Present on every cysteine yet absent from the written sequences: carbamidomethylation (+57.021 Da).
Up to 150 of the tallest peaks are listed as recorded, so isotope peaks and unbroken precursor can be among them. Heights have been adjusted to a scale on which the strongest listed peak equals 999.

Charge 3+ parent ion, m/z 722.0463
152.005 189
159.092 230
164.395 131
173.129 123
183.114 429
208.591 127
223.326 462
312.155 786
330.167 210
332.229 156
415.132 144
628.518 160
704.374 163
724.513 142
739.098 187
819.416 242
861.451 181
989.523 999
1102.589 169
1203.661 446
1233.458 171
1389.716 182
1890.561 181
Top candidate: ISEIGFGAWTIGLDWWGKK [99%]
Error: +0.8 ppm; Share of listed intensity explained: 69%; Cleavages seen: 9 of 18; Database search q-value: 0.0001; Taxon: Nitrososphaera viennensis; Precursor neutral mass: 2163.117 Da
Ions assigned: 332.229 y3, 819.416 y6, 989.523 y8, 1102.589 y9, 1203.661 y10, 1389.716 y11, 861.451 y15(2+), 330.167 b3, 704.374 b7, 183.114 b2-H2O, 312.155 b3-H2O, 173.129 a2, 159.092 W immonium

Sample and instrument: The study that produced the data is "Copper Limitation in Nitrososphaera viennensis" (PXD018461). organism=Nitrososphaera viennensis EN76. Recorded for this sample: strain: EN76; material: cells; treatment: copper limitation (TETA chelator); time: 13 days; extract: TRIzol protein extract. Proteolysis was carried out with trypsin. Tandem mass spectra were obtained on Q Exactive Plus. Fragment m/z values are singly charged equivalents where a charge could be assigned, and as recorded otherwise.